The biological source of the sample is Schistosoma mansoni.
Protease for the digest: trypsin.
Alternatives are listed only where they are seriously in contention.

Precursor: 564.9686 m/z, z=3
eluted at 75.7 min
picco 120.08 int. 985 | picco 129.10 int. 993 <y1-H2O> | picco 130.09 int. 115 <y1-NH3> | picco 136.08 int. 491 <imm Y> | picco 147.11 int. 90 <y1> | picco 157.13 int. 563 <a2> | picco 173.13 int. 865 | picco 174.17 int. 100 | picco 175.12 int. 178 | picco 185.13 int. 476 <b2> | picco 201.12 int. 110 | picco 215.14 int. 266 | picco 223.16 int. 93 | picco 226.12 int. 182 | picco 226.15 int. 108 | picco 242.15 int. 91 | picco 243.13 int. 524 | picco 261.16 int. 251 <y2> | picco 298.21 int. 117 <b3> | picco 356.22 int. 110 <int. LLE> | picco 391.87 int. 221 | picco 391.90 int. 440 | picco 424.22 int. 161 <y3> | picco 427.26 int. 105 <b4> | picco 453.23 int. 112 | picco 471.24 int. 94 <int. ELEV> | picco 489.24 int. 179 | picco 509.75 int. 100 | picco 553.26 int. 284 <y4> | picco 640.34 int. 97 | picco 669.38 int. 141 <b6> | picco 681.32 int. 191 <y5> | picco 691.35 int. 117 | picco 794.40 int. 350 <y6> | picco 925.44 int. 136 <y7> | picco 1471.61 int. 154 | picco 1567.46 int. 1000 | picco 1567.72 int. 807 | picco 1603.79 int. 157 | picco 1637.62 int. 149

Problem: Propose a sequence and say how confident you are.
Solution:
#1 ALLELEVMLQEYNK, confident

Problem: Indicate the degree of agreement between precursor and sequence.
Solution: Theoretical m/z = 564.9674, thus error = +2.1 ppm.